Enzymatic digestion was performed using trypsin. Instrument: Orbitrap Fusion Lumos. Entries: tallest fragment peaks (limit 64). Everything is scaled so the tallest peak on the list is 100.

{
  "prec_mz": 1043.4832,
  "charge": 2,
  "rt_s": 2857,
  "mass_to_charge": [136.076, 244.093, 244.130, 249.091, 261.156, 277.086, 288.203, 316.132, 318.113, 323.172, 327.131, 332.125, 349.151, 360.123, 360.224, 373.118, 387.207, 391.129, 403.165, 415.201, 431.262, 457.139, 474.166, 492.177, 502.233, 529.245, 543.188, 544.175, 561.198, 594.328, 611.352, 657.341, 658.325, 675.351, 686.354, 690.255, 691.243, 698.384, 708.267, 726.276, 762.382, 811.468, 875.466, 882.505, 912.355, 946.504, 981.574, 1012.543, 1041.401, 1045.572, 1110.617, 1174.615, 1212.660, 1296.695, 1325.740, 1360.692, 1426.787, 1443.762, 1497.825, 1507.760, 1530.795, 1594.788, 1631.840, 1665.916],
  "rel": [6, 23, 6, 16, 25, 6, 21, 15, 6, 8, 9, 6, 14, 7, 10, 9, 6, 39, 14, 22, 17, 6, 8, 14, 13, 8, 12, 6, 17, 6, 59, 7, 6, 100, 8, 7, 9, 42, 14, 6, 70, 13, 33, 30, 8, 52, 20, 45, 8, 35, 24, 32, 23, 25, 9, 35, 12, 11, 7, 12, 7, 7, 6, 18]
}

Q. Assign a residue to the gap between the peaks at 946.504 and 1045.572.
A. The spacing comes out at 99.068. That corresponds to valine (V), residue mass 99.068.

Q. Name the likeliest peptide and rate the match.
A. NEM[Oxidation]TSFWEVALSPM[Oxidation]AVNK
Match confidence: very high

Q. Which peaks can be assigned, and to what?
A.
675.351 → y6
762.382 → y7
611.352 → y6-64
946.504 → y9
698.384 → y7-64
391.129 → b3
1045.572 → y10
1360.692 → y12
875.466 → y8
1174.615 → y11
882.505 → y9-64
1296.695 → y12-64
261.156 → y2
1110.617 → y11-64
244.093 → b2
415.201 → WEV internal
981.574 → y10-64
561.198 → b5-18
431.262 → y4
249.091 → M[Oxidation]T internal
316.132 → WE internal
708.267 → b6-18
403.165 → SPM[Oxidation]A internal
492.177 → b4
811.468 → y8-64
1507.760 → y13
1443.762 → y13-64
360.224 → y3
373.118 → b3-18
327.131 → b3-64
1041.401 → b8
529.245 → PM[Oxidation]AVN internal
474.166 → b4-18
912.355 → b7
1530.795 → y14-64
1594.788 → y14
244.130 → y2-17
332.125 → SPM[Oxidation] internal
1631.840 → y15-64
726.276 → b6
658.325 → y6-17
277.086 → EM[Oxidation] internal

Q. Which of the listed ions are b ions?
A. b2, b3, b4, b6, b7 and b8.

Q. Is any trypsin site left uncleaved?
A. No.

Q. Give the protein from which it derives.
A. Cytochrome ubiquinol oxidase subunit I (CTM59_07860, A0A2M8TJE8), residues 174 to 191 (not unique: other genes encoding it, 13).

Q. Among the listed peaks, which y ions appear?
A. y2, y3, y4, y6, y7, y8, y9, y10, y11, y12, y13 and y14.